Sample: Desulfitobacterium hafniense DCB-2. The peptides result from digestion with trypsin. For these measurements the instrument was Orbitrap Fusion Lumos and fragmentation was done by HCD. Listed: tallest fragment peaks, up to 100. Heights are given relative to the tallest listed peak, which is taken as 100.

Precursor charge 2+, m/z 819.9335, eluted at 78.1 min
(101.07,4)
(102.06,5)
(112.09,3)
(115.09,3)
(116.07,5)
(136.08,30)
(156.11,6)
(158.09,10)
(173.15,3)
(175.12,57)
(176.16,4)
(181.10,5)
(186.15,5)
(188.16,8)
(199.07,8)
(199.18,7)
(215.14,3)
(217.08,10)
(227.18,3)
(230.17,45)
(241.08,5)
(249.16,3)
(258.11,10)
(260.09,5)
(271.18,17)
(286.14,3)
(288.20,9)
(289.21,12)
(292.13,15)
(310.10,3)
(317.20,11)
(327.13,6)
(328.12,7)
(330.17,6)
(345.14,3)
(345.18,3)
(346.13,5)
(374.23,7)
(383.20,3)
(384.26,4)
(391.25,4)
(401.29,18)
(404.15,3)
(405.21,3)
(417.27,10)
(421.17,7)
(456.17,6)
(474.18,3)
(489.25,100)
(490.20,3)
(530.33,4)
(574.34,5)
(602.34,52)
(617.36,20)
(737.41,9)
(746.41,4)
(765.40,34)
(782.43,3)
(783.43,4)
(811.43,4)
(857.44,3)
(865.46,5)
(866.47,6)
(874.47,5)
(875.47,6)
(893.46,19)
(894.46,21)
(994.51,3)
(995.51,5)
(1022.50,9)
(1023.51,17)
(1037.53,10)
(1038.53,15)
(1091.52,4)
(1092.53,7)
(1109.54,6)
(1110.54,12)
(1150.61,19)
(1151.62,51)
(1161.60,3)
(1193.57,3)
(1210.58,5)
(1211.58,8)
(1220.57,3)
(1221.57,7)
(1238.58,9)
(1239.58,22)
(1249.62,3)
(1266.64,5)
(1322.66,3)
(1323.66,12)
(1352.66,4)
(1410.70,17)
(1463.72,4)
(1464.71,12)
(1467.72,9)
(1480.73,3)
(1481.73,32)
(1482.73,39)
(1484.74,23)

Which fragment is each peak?
- 175.12: y1
- 288.20: y2
- 401.29: y3
- 530.33: y4
- 617.36: y5
- 746.41: y6
- 874.47: y7
- 1037.53: y8
- 1150.61: y9
- 1322.66: y11
- 317.20: b1
- 374.23: b2
- 489.25: b3
- 602.34: b4
- 765.40: b5
- 893.46: b6
- 1022.50: b7
- 1109.54: b8
- 1238.58: b9
- 158.09: y1-NH3
- 271.18: y2-NH3
- 384.26: y3-NH3
- 857.44: y7-NH3
- 1091.52: b8-H2O
- 1220.57: b9-H2O
- 289.21: a1
- 574.34: a4
- 737.41: a5
- 865.46: a6
- 994.51: a7
- 1210.58: a9
- 199.07: int(ES-H2O)
- 199.18: int(II-CO)
- 217.08: int(ES)
- 227.18: int(II)
- 258.11: int(QE)
- 286.14: int(GDI)
- 292.13: int(YQ)
- 327.13: int(QES-H2O)
- 328.12: int(ESE-H2O)
- 330.17: int(SEI)
- 345.14: int(QES)
- 346.13: int(ESE)
- 405.21: int(IYQ)
- 421.17: int(YQE)
- 474.18: int(QESE)
- 101.07: imm(Q)
- 102.06: imm(E)
- 112.09: imm(R-NH3)
- 136.08: imm(Y)
- 230.17: cleaved tag
- 894.46: b6 isotope

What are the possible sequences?
[+229.1629]-SGDIYQESEIIR, secure

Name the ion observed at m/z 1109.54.
Identity of m/z 1109.54: b8 - the first 8 residues (SGDIYQES), charge 1+.

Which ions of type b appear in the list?
b1, b2, b3, b4, b5, b6, b7, b8 and b9.

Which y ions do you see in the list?
y1, y2, y3, y4, y5, y6, y7, y8, y9 and y11.

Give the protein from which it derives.
Transcriptional regulator, CarD family (Dhaf_3201, B8G1G8), residues 100 to 111.